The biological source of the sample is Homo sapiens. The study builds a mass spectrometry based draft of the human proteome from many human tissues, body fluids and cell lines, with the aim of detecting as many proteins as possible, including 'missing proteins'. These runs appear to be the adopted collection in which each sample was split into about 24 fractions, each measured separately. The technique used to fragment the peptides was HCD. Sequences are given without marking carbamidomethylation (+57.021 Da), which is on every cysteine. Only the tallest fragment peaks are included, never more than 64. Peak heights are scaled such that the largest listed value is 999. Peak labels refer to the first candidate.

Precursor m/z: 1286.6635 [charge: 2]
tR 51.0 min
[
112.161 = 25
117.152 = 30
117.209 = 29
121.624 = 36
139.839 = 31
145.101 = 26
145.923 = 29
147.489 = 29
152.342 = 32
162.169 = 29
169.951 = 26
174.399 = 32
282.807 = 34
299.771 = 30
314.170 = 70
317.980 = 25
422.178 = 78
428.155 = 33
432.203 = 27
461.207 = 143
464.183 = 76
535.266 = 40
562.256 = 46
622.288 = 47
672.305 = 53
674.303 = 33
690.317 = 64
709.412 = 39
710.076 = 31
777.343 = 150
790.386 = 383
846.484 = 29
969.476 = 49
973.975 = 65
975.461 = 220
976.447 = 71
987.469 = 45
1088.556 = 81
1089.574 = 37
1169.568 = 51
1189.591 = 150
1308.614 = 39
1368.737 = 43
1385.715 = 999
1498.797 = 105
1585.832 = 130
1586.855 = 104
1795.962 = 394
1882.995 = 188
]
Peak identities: 422.178: y3 +SCR; 535.266: y4 +I; 622.288: y5 +S; 790.386: y7 +PA; 975.461: y9 +GQ; 1088.556: y10 +L; 1189.591: y11 +T; 1385.715: y13 +PV; 1498.797: y14 +L; 1585.832: y15 +S; 1795.962: y17 +PL; 1882.995: y18 +S; 314.170: b3 +DVV; 461.207: b4 +M[Oxidation]; 562.256: b5 +T; 690.317: b6 +Q; 777.343: b7 +S; 987.469: b9 +PL; 672.305: b6-H2O; 969.476: b9-H2O; 1169.568: b11-H2O; 464.183: M[Oxidation]TQS internal
Interpretation: DVVM[Oxidation]TQSPLSLPVTLGQPASISCR
Estimated probability: 99%
Mods: oxidation on M4
Molecular formula: C109H186N30O37S2
Mass error: +3.4 ppm
Share of listed intensity explained: 78%
Cleavages seen: 15 of 23
Observed mass: 2571.312 Da
Order not fixed by the main ion series: D1-V3, P8-L9, P12-V13, G16-Q17, P18-A19, S22-R24